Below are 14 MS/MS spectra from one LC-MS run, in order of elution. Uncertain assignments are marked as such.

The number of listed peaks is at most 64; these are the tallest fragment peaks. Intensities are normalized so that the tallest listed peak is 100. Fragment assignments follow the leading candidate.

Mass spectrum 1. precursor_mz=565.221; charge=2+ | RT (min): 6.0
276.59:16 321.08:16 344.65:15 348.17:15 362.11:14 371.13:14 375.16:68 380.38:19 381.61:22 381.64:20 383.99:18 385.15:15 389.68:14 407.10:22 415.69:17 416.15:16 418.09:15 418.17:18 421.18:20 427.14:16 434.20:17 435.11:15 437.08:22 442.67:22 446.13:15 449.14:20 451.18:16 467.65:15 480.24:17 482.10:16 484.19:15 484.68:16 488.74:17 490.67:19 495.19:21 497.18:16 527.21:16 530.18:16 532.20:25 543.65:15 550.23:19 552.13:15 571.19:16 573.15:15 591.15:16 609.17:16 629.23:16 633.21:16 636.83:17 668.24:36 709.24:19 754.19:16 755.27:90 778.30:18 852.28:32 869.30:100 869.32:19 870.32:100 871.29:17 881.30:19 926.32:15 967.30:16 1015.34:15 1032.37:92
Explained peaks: 421.18 is y3 +C[Carbamidomethyl]NK, 668.24 is y5 +SC[Carbamidomethyl], 755.27 is y6 +S, 869.32 is y7 +N, 1032.37 is y8 +Y, 375.16 is b3 +PYN, 709.24 is b6 +SSC[Carbamidomethyl], 852.28 is y7-NH3, 1015.34 is y8-NH3, 532.20 is b5-NH3, 449.14 is internal NSSC[Carbamidomethyl]
Match: PYNSSC[Carbamidomethyl]C[Carbamidomethyl]NK
Probability correct: 99%
Neutral mass: 1128.427 Da

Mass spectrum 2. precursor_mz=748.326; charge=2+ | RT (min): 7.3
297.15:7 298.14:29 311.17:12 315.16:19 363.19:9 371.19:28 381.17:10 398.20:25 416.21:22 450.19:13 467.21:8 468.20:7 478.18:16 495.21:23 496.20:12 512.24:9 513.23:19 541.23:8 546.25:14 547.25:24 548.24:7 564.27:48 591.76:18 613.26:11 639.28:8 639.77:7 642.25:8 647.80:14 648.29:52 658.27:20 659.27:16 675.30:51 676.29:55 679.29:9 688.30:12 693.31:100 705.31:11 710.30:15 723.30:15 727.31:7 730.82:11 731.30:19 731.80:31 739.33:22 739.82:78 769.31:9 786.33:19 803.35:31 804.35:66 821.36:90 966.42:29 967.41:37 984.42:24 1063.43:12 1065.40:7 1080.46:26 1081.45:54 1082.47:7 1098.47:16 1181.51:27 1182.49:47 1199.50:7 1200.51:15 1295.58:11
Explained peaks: 363.19 is y3 +TSR, 564.27 is y5 +SN, 693.31 is y6 +E, 821.36 is y7 +Q, 984.42 is y8 +Y, 1098.47 is y9 +N, 1181.51 is y10 +T[Dehydrated], 647.80 is y11²⁺ +L, 315.16 is b3 +SNL, 398.20 is b4 +T[Dehydrated], 512.24 is b5 +N, 675.30 is b6 +Y, 803.35 is b7 +Q, 546.25 is y5-H2O, 547.25 is y5-NH3, 676.29 is y6-NH3, 804.35 is y7-NH3, 966.42 is y8-H2O, 967.41 is y8-NH3, 1080.46 is y9-H2O, 1081.45 is y9-NH3, 541.23 is y9-NH3²⁺, 639.28 is y11-NH3²⁺, 297.15 is b3-H2O, 298.14 is b3-NH3, 381.17 is b4-NH3, 495.21 is b5-NH3, 658.27 is b6-NH3, 786.33 is b7-NH3, 739.33 is p-H2O²⁺, 739.82 is p-NH3²⁺, 311.17 is internal NLT[Dehydrated]
Match: SNLT[Dehydrated]NYQESNTSR
Probability correct: 45%
Could also be: SNLTNYQE[Dehydrated]SNTSR - 15%; other - 40%
Positional isomers that this scan does not fully resolve.
Neutral mass: 1494.637 Da

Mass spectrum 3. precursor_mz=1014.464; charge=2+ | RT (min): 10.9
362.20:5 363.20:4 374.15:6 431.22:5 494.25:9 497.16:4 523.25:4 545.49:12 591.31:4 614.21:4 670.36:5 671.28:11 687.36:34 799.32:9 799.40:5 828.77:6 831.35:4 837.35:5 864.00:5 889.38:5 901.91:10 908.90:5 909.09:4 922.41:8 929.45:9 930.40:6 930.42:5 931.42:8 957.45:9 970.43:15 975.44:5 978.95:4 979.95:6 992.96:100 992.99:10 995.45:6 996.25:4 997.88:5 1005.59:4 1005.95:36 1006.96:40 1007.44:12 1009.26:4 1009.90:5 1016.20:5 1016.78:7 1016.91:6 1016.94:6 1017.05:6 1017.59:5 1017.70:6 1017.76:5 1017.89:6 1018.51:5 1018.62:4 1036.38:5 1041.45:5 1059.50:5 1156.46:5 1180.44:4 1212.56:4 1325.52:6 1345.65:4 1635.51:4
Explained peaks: 362.20 is y3 +SQK, 687.36 is y6 +PLD, 929.45 is y8 +NQ, 901.91 is y15²⁺, 930.42 is y16²⁺ +G, 978.95 is y17²⁺ +P, 671.28 is b7, 799.32 is b8 +Q, 970.43 is b9 +K[Carbamyl], 1212.56 is y10-NH3, 1005.95 is p-NH3²⁺
Match: APGPSTC[Carbamidomethyl]QK[Carbamyl]ENQPLDSQK
Probability correct: 40%
Could also be: other - 60%
Neutral mass: 2026.913 Da

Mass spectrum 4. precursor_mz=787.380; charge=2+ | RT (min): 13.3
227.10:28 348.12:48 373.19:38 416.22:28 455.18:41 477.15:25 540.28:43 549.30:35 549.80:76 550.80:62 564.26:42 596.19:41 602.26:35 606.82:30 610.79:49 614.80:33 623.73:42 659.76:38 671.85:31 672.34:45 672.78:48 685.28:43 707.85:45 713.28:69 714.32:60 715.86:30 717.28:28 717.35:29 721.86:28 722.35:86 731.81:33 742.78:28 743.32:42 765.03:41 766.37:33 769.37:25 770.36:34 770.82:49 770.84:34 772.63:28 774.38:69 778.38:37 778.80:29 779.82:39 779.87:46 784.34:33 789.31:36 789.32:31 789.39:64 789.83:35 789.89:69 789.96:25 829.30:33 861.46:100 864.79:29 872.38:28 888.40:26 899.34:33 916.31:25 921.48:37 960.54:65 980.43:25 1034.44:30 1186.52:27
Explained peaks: 861.46 is y8, 960.54 is y9 +V, 549.30 is y10²⁺ +H, 606.82 is y11²⁺ +N[Deamidated], 721.86 is y13²⁺ +TE, 713.28 is b6, 778.38 is p-H2O²⁺
Match: MTEN[Deamidated]HVSQASVTIR
Probability correct: 75%
Could also be: other - 25%
Neutral mass: 1572.745 Da

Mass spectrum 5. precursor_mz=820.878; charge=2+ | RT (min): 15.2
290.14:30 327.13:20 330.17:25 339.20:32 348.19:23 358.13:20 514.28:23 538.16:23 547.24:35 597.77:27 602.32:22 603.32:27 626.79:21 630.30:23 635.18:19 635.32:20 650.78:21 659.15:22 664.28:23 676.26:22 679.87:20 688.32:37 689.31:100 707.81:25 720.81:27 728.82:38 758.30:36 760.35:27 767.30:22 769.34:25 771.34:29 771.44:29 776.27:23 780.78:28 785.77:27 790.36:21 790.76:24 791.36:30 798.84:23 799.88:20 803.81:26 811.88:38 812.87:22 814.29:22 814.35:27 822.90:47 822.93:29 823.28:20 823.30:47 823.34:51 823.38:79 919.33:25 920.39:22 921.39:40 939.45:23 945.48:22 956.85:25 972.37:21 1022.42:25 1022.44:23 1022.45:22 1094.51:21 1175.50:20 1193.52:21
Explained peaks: 547.24 is y4, 689.31 is y6 +AA, 760.35 is y7 +A, 920.39 is y8 +C[Carbamidomethyl], 728.82 is y12²⁺, 348.19 is b3 +ALY, 1094.51 is b10, 1175.50 is y10-NH3, 602.32 is b5-H2O, 603.32 is b5-NH3, 811.88 is p-H2O²⁺
Match: ALYTK[Carbamyl]TC[Carbamidomethyl]AAANEER
Probability correct: 40%
Could also be: other - 60%
Neutral mass: 1639.741 Da

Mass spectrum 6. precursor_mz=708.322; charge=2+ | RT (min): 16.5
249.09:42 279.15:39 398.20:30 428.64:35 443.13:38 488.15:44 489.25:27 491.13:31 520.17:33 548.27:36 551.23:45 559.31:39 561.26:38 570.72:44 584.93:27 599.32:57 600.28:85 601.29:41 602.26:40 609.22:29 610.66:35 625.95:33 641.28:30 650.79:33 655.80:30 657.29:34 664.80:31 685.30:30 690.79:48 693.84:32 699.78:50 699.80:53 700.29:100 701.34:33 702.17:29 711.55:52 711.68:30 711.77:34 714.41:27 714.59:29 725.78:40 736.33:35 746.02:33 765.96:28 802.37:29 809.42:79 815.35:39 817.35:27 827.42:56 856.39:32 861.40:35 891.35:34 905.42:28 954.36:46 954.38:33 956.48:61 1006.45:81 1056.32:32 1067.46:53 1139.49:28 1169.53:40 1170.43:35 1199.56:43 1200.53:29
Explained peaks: 599.32 is y5, 827.42 is y7 +DL, 956.48 is y8 +E, 1199.56 is y10 +NE, 600.28 is y10²⁺, 664.80 is y11²⁺ +E, 954.38 is b8, 1067.46 is b9 +I, 809.42 is y7-H2O, 655.80 is y11-H2O²⁺, 443.13 is b4-NH3, 699.80 is p-NH3²⁺
Match: SENEEDLHIAMK
Probability correct: 80%
Could also be: other - 20%
Neutral mass: 1414.629 Da

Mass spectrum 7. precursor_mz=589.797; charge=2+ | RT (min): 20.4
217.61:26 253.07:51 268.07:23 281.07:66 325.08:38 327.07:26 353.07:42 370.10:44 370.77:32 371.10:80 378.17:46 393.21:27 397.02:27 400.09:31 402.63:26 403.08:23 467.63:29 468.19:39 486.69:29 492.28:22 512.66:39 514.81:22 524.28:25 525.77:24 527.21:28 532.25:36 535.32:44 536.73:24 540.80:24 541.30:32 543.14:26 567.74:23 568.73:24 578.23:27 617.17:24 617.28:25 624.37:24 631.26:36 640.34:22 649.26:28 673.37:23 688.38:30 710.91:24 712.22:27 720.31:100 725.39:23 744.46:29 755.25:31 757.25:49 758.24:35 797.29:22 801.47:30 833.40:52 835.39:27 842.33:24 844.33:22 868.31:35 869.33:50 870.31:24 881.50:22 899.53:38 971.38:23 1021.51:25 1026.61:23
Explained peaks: 688.38 is y7, 801.47 is y8 +I, 281.07 is b2 +C[Pyro-carbamidomethyl]H, 578.23 is b5 +PIS, 649.26 is b6 +A, 720.31 is b7 +A, 833.40 is b8 +L, 881.50 is y9-NH3, 631.26 is b6-H2O, 253.07 is a2
Match: C[Pyro-carbamidomethyl]HPISAALAQK
Probability correct: 75%
Could also be: other - 25%
Neutral mass: 1177.579 Da

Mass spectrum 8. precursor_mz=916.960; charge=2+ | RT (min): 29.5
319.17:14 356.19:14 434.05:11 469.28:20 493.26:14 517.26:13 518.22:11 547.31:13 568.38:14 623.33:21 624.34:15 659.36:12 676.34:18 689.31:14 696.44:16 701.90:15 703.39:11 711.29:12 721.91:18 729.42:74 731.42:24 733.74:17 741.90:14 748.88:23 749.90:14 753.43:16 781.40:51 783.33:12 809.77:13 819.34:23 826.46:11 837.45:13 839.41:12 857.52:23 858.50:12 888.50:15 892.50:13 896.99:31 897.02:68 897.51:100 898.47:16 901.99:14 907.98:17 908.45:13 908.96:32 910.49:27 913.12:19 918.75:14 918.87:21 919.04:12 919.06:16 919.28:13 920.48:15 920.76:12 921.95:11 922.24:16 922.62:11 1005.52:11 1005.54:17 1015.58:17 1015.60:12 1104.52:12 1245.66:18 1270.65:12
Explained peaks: 319.17 is y3 +SGR, 729.42 is y7, 857.52 is y8 +K, 1015.60 is y10 +GT, 1245.66 is y12 +TE, 623.33 is y12²⁺, 781.40 is y16²⁺, 689.31 is b8, 1104.52 is b12, 748.88 is b16-H2O²⁺, 907.98 is p-H2O²⁺, 908.45 is p-NH3²⁺
Match: GVDSASATEGTKPSLLSGR
Probability correct: 85%
Could also be: other - 15%
Neutral mass: 1831.905 Da

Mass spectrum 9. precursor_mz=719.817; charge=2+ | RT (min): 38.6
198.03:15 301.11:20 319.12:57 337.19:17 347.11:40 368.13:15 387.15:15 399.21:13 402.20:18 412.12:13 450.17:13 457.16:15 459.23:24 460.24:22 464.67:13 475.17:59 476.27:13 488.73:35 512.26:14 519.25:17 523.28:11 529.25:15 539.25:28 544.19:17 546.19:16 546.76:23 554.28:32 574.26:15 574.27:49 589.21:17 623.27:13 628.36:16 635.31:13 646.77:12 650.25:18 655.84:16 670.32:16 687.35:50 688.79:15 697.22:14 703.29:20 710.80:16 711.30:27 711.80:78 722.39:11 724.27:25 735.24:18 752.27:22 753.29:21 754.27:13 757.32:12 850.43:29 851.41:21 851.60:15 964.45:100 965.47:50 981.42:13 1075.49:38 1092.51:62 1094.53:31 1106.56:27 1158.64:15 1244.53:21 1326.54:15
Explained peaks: 574.27 is y4, 687.35 is y5 +L, 964.45 is y7 +NY, 1092.51 is y8 +Q, 546.76 is y8²⁺, 347.11 is b2 +C[Carbamidomethyl]W, 475.17 is b3 +Q, 589.21 is b4 +N, 752.27 is b5 +Y, 670.32 is y5-NH3, 1075.49 is y8-NH3, 457.16 is b3-H2O, 735.24 is b5-NH3, 319.12 is a2, 710.80 is p-H2O²⁺, 711.30 is p-NH3²⁺, 539.25 is internal YLDF
Match: C[Carbamidomethyl]WQNYLDFHR
Probability correct: 98%
Neutral mass: 1437.619 Da

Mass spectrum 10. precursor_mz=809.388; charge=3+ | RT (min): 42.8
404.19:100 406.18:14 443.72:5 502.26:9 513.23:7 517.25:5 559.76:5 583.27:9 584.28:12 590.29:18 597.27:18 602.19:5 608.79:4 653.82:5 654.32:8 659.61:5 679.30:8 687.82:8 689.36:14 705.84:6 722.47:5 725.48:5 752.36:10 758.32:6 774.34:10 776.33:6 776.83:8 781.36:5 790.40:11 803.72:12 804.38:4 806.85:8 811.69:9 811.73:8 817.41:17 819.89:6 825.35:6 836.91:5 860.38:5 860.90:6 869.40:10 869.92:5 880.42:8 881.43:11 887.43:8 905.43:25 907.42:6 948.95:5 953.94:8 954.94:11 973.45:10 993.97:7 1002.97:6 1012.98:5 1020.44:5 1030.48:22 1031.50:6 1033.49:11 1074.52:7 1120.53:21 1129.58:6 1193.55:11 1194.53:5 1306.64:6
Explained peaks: 404.19 is y3 +PC[Carbamidomethyl]K, 590.29 is y5 +SV, 689.36 is y6 +V, 790.40 is y7 +T, 905.43 is y8 +D, 1033.49 is y9 +Q, 517.25 is y9²⁺, 1120.53 is y10 +S, 443.72 is b9²⁺, 973.45 is b10 +S, 1030.48 is b11 +G, 1193.55 is b12 +Y, 597.27 is b12²⁺, 1306.64 is b13 +L, 653.82 is b13²⁺, 869.40 is b17²⁺, 887.43 is y8-H2O, 608.79 is y11-NH3²⁺, 752.36 is b15-H2O²⁺, 860.38 is b17-H2O²⁺, 860.90 is b17-NH3²⁺, 953.94 is b19-NH3²⁺, 1002.97 is b20-H2O²⁺, 803.72 is p-NH3³⁺, 654.32 is b13²⁺ iso1
Match: AIHYGSGSLSGYLSQDTVSVPC[Carbamidomethyl]K
Probability correct: 90%
Neutral mass: 2425.142 Da

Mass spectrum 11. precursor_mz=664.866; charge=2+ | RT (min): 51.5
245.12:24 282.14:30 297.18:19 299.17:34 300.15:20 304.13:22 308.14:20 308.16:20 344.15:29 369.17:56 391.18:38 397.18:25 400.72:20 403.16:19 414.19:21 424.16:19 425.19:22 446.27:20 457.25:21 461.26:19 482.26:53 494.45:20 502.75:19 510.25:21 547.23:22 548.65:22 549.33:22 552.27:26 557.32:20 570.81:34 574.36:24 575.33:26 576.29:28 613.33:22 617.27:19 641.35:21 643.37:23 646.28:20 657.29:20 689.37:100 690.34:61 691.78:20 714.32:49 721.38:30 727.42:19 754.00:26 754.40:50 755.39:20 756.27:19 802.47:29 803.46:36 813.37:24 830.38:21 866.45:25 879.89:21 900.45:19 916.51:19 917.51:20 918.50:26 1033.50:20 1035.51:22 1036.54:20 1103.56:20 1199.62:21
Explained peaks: 461.26 is y4, 574.36 is y5 +I, 689.37 is y6 +D, 802.47 is y7 +I, 916.51 is y8 +N, 755.39 is b7, 510.25 is b5-NH3, 917.51 is y8 iso1
Match: LAEVNIDISNIK
Probability correct: 50%
Could also be: LGQ[Deamidated]LNIDISNIK - 20%; other - 30%
Neutral mass: 1327.717 Da

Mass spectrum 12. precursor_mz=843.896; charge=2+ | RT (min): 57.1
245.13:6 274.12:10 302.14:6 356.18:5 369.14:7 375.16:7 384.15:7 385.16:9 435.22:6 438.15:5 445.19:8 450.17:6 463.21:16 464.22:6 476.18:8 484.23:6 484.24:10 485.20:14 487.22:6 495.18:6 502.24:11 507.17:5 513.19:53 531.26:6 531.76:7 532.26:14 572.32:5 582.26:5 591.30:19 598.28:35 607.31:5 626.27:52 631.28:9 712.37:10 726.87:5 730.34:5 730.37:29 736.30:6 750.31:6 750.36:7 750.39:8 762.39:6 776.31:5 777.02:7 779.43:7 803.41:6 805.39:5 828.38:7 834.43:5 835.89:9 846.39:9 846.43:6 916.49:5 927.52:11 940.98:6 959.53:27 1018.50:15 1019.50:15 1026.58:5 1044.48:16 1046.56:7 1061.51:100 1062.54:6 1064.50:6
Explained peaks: 750.39 is y5, 1061.51 is y8 +PVD, 531.26 is y8²⁺, 762.39 is y12²⁺, 384.15 is b3 +YGY, 513.19 is b4 +E, 626.27 is b5 +I, 1044.48 is y8-NH3, 495.18 is b4-H2O, 485.20 is a4, 598.28 is a5
Match: YGYEIPVDMLC[Carbamidomethyl]K[Carbamyl]R
Probability correct: 40%
Could also be: other - 60%
Neutral mass: 1685.777 Da

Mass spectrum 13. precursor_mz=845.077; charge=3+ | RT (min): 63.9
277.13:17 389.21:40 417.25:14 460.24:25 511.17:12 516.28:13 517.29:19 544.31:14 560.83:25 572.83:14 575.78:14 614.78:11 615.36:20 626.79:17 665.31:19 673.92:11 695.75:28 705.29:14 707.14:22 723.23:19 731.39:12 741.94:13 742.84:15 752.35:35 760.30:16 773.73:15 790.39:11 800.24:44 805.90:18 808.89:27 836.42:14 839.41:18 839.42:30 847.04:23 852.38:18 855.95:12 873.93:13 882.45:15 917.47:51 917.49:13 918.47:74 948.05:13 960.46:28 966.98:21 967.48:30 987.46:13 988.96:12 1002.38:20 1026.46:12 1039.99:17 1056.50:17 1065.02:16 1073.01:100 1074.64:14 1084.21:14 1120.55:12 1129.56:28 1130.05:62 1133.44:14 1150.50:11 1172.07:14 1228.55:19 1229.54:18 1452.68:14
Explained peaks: 544.31 is y4, 615.36 is y5 +A, 917.47 is y8 +STN, 873.93 is y15²⁺, 966.98 is y16²⁺ +W, 1073.01 is y18²⁺ +PD, 1129.56 is y19²⁺ +L, 389.21 is b3 +FQL, 752.35 is b12²⁺, 808.89 is b13²⁺ +L, 1120.55 is y19-H2O²⁺, 839.41 is p-NH3³⁺, 967.48 is y16²⁺ iso1, 1130.05 is y19²⁺ iso1
Match: FQLPDWHTN[Deamidated]SYLLSTNAQLQR
Probability correct: 45%
Could also be: other - 55%
Neutral mass: 2532.209 Da

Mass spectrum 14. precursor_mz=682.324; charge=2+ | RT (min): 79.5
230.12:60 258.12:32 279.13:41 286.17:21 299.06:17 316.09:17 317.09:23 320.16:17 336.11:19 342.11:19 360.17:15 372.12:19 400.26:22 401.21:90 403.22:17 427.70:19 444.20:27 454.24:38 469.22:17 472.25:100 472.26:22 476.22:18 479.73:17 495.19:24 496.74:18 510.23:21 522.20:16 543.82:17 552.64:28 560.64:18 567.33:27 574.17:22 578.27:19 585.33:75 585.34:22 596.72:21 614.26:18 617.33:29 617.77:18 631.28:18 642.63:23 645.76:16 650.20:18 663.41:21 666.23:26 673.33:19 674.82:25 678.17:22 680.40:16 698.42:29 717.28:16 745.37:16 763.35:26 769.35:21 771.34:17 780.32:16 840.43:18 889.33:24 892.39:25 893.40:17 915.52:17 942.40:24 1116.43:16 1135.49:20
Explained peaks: 666.23 is y6, 892.39 is y8 +IL, 401.21 is b3 +TLW, 472.25 is b4 +A, 585.34 is b5 +I, 698.42 is b6 +L, 454.24 is b4-H2O, 567.33 is b5-H2O, 680.40 is b6-H2O, 673.33 is p-H2O²⁺
Match: TLWAILDGTDQM
Probability correct: 65%
Could also be: other - 35%
Neutral mass: 1362.633 Da

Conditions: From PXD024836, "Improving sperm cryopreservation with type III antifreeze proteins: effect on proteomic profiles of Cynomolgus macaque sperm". Protein cleavage by trypsin. The experiment used timsTOF Pro as its mass spectrometer.